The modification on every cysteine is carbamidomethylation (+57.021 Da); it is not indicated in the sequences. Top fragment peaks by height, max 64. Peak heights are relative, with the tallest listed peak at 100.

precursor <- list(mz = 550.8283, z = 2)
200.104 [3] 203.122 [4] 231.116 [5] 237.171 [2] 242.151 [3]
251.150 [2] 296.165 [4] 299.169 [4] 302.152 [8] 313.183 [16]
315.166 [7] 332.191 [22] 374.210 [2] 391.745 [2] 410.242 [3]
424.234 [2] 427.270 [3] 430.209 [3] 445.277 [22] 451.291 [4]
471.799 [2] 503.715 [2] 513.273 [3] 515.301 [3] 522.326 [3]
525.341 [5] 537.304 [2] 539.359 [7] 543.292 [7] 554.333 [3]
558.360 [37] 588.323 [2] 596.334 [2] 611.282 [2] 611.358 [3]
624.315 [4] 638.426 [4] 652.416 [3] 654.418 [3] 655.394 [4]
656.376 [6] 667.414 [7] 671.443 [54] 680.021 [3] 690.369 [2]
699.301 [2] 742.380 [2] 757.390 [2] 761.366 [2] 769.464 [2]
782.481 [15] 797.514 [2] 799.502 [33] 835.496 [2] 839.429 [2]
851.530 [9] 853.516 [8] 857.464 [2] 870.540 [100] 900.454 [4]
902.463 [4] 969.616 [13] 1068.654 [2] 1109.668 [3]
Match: MVAQLLIQGK
Confidence: almost certain
PTMs: none | Chemical formula: C49H89N13O13S | Precursor mass error: -0.3 ppm | Explained intensity: 72% | Cleavages seen: 7 of 9 | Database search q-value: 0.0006 | Protein match: HSPB1-associated protein 1 (Hspbap1, Q8BK58) | Location: 469-478 | Protein's organism: Mus musculus | Residues whose order the peaks leave open: Q8-K10
Peak assignments:
mz,ion
200.104,internal AQ
203.122,a2
231.116,b2
242.151,internal QL
299.169,internal VAQ
302.152,b3
315.166,y3-NH3
332.191,y3
391.745,y7-NH3(2+)
430.209,b4
445.277,y4
515.301,a5
543.292,b5
558.360,y5
654.418,y6-NH3
656.376,b6
671.443,y6
769.464,b7
782.481,y7-NH3
799.502,y7
853.516,y8-NH3
870.540,y8
969.616,y9

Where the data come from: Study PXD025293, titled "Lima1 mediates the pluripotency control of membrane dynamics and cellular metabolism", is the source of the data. The analysed material came from Mus musculus. Sample details: treatment: proximity-dependent biotinylation of Lima1 interactors; extract: anti-biotin antibody enrichment of biotinylated peptides. Enzyme used for proteolysis: trypsin. Measurements were performed with timsTOF Pro as the instrument. Peaks come from MaxQuant's processed lists, in which most multiply charged fragments are given as 1+.